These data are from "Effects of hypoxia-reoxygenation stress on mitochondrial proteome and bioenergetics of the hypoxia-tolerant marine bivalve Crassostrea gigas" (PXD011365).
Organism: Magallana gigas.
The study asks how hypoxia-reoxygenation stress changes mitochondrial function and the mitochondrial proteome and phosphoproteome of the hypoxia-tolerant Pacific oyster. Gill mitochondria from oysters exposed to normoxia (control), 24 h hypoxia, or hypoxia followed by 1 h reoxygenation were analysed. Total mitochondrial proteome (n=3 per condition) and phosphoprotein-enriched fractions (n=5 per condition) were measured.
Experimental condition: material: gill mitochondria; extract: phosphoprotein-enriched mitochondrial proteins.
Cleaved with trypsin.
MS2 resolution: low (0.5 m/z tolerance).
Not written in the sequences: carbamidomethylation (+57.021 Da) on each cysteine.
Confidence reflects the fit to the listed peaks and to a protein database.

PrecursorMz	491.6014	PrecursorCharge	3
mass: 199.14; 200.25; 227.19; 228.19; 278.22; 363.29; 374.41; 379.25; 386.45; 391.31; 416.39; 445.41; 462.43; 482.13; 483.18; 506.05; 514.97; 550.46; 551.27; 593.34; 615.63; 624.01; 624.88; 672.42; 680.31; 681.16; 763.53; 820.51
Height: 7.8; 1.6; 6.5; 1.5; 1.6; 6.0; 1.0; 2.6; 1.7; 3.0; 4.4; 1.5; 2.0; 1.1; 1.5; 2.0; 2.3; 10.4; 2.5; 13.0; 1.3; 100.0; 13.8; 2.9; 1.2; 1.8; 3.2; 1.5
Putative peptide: LLFAQEVPHYQK [0.99]
PTMs: none
Formula: C70H105N17O18
Theoretical neutral mass: 1471.7823 Da
Backbone bonds with an ion: 4 of 11
Residues whose order the peaks leave open: Q5-V7, P8-K12
Matched peaks: 199.14 a2, 227.19 b2, 416.39 y10(3+), 506.05 y8-18(2+), 514.97 y8(2+), 550.46 y9(2+), 624.01 y10(2+), 672.42 y5